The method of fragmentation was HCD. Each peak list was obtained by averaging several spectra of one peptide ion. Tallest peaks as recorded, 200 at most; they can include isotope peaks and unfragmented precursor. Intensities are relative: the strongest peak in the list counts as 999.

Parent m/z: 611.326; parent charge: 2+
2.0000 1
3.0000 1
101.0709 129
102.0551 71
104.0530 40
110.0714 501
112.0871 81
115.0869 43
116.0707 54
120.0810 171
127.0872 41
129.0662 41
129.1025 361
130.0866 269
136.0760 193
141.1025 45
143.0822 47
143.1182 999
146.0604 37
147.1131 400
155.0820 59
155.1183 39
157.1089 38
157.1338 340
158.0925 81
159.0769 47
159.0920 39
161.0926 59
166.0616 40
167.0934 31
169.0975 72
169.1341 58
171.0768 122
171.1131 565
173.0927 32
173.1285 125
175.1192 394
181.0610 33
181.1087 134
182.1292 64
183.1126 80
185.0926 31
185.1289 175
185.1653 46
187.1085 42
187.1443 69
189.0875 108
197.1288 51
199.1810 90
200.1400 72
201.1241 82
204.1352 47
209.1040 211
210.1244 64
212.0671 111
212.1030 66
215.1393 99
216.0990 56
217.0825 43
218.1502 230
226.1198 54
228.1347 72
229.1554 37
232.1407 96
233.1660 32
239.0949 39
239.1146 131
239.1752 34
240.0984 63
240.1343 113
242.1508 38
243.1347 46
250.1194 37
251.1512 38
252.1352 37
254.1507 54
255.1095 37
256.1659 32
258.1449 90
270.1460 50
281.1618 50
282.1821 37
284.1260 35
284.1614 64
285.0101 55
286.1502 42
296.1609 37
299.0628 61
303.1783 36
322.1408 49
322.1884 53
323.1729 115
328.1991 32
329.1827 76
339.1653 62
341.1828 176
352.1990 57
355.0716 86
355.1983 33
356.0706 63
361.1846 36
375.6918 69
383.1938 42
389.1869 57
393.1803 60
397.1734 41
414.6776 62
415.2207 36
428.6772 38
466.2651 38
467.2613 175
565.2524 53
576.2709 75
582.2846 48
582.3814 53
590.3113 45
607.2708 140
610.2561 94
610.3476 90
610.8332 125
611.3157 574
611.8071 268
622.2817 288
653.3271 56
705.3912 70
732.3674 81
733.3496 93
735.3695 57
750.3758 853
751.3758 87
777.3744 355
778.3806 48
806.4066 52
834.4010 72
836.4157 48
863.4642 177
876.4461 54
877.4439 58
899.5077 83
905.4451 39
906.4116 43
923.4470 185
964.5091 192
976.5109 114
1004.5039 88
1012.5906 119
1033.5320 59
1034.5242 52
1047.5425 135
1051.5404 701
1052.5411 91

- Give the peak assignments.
  101.0709 → Imm-Q
129.1025 → y1-H2O
130.0866 → y1-NH3
141.1025 → internal PA-CO
143.1182 → a2
147.1131 → y1
161.0926 → internal ST-CO
169.0975 → internal PA
171.0768 → internal ST-H2O
171.1131 → b2
187.1085 → internal VS
187.1443 → internal TL-CO
189.0875 → internal ST
197.1288 → internal TL-H2O
200.1400 → y2-H2O
201.1241 → y2-NH3
215.1393 → internal TL
218.1502 → y2
228.1347 → internal VQ
240.1343 → b3-H2O
258.1449 → b3
282.1821 → internal LPA
328.1991 → y3-H2O
329.1827 → y3-NH3
341.1828 → b4-H2O
375.6918 → y7++
582.2846 → y5
653.3271 → y6
732.3674 → y7-H2O
733.3496 → y7-NH3
750.3758 → y7
751.3758 → y7 isotope
777.3744 → b8
778.3806 → b8 isotope
863.4642 → y8
876.4461 → b9
877.4439 → b9 isotope
964.5091 → y9
976.5109 → a10
1004.5039 → b10
1033.5320 → y10-H2O
1034.5242 → y10-H2O isotope
1051.5404 → y10
1052.5411 → y10 isotope

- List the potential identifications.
    AVSTLPADVQAK plus a sodium ion in place of a proton (+21.982 Da), site not determined - 0.99